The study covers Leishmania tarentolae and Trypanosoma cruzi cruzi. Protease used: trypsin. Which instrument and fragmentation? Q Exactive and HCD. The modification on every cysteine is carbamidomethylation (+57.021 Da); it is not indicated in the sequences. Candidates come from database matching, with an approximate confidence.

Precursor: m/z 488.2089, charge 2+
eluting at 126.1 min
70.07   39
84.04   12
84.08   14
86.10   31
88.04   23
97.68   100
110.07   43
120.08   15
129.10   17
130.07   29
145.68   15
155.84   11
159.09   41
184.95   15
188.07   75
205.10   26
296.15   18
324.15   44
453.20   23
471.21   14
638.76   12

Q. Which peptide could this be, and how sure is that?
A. HWFNADW, probability 0.98

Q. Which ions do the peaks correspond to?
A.
mz,ion
88.04,imm(D)
110.07,imm(H)
120.08,imm(F)
159.09,imm(W)
205.10,y1
296.15,a2
324.15,b2
453.20,b3-H2O
471.21,b3